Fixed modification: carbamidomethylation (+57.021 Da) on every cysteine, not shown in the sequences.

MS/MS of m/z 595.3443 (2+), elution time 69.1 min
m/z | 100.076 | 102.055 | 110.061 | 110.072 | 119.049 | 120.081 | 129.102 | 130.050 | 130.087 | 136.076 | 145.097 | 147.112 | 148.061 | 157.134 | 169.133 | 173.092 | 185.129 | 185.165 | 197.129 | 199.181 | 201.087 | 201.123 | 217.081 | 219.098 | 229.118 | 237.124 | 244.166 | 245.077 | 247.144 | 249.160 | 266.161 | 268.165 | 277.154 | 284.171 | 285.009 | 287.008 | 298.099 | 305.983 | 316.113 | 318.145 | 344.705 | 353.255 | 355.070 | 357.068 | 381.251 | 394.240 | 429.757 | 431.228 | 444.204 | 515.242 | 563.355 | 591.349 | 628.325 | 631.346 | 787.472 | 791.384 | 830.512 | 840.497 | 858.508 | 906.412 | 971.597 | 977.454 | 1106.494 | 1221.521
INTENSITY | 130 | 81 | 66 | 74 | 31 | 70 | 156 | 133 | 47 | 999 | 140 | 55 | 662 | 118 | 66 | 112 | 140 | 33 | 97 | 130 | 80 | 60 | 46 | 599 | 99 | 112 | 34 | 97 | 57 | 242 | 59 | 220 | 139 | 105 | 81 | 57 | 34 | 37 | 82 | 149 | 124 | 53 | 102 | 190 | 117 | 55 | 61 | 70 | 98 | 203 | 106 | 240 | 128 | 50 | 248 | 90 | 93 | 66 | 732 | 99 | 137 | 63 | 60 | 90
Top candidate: KVSIYPVAIAE
How sure: 99%
Not ruled out: none close
Formula: C56H92N12O16; Calculated mass: 1188.6754 Da; Mass error: -1.2 ppm; Matched intensity: 63%; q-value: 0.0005; Protein match: Large ribosomal subunit protein bL27 (rpmA, Q18B22); Organism: Clostridioides difficile; Measured neutral mass: 1188.674 Da; Order not fixed by the main ion series: K1-Y5
What each peak is:
136.076 → imm Y
858.508 → b8
148.061 → y1
219.098 → y2
787.472 → b7
249.160 → IY-CO internal
591.349 → b5
268.165 → PVA internal
185.129 → AI internal
277.154 → IY internal
971.597 → b9
130.050 → y1-H2O
344.705 → b6(2+)
157.134 → AI-CO internal
381.251 → PVAI internal
563.355 → a5
197.129 → PV internal
830.512 → a8
102.055 → imm E
201.087 → y2-H2O
431.228 → YPVA internal
840.497 → b8-H2O
169.133 → PV-CO internal
429.757 → b8(2+)
201.123 → SI internal
394.240 → b7(2+)
Likely also present: ATYLIDEADYIACHK [z=3] - y1 147.112, b2 173.092, y2 284.171, y3 444.204, y4 515.242, y5 628.325, y6 791.384, y7 906.412, y8 977.454, y9 1106.494, y10 1221.521

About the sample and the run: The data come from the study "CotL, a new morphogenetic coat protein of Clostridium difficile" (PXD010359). The sample under study is from Clostridioides difficile 630. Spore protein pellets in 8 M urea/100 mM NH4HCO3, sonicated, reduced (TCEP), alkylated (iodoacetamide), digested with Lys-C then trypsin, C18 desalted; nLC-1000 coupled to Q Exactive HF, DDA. Sample conditions: strain: 630; material: spores; extract: total spore proteins, urea 8 M. Proteins were cut into peptides with trypsin. Mass spectrometer Q Exactive HF, fragmentation HCD.